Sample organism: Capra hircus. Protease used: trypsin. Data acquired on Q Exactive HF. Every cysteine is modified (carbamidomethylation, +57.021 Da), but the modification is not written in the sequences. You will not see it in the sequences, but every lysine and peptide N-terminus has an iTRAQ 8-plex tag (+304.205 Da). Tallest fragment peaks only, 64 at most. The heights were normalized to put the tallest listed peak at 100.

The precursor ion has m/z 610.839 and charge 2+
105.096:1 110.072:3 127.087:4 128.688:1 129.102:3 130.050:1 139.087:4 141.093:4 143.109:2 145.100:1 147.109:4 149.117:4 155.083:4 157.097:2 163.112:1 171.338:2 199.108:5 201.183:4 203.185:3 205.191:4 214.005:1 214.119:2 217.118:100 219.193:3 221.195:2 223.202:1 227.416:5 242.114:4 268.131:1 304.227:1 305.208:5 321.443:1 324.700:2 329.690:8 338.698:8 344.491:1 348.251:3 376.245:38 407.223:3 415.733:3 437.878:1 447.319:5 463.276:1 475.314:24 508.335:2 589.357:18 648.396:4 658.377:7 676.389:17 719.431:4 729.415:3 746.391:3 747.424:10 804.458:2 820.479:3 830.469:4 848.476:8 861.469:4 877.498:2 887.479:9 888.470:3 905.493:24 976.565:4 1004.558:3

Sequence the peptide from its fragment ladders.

Neutral precursor mass: 1219.663 Da, from m/z 610.839 at charge 2+.

Here is the b series, read from the N-terminus and starting from a proton (1.007):
b1 376.245: +375.238 = A with the terminal +304.21
b2 475.314: +99.069 = V
b3 589.357: +114.043 = N
b4 676.389: +87.032 = S
b5 747.424: +71.035 = A
b6 848.476: +101.052 = T
b7 905.493: +57.017 = G
b8 1004.558: +99.065 = V
Whole peptide (MH+, less water) minus the last b ion: 198.10 = a gap that fits P + T (order open)

The steps fix AVNSATGV[198.10 Da], where a mass stands for residues that they leave open.

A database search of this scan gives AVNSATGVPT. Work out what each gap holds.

PT accounts for the 198.10 gap (calc. 198.100).
Total: 1219.672 Da calculated, 1219.663 Da from the precursor.

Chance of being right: 0.99
Assigned peaks: [(129.102, "int. GV-CO"), (157.097, "int. GV"), (199.108, "y2-H2O"), (214.119, "int. VN"), (217.118, "y2"), (305.208, "whole tag"), (348.251, "a1"), (376.245, "b1"), (447.319, "a2"), (475.314, "b2"), (589.357, "b3"), (648.396, "a4"), (658.377, "b4-H2O"), (676.389, "b4"), (719.431, "a5"), (729.415, "b5-H2O"), (747.424, "b5"), (820.479, "a6"), (830.469, "b6-H2O"), (848.476, "b6"), (877.498, "a7"), (887.479, "b7-H2O"), (888.470, "b7-NH3"), (905.493, "b7"), (976.565, "a8"), (1004.558, "b8")]